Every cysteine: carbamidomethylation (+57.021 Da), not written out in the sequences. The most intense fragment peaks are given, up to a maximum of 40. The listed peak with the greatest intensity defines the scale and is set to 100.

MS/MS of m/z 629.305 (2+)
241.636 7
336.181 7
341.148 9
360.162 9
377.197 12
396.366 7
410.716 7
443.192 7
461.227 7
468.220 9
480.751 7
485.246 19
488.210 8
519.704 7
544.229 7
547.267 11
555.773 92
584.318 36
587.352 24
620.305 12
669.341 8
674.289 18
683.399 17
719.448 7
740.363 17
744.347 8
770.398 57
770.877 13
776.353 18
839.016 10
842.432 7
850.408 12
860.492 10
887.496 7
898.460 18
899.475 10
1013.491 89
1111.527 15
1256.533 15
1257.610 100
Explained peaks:
m/z 341.15: int PDGA
m/z 360.16: b3
m/z 468.22: y3-NH3
m/z 485.25: y3
m/z 488.21: b5
m/z 547.27: y9-NH3++
m/z 555.77: y9++
m/z 584.32: y4
m/z 620.31: prec-H2O++
m/z 674.29: b6
m/z 770.40: y5
m/z 898.46: y7
m/z 1013.49: y8
m/z 1257.61: prec
First choice: FPDGAWVFYR, secure, 99%
Monoisotopic mass: 1256.5978 Da
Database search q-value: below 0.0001
Source protein: ArsR family/SAM-dependent transcriptional regulator (CCNA_02225, A0A0H3C9V6)
Organism: Caulobacter vibrioides
Observed mass: 1256.595 Da

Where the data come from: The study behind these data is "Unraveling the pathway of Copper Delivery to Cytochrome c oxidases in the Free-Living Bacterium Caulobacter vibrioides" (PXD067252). The material is from Caulobacter vibrioides NA1000. Experimental condition: strain: NA1000; material: whole cells. The digest was prepared with trypsin. Instrument used: timsTOF Pro.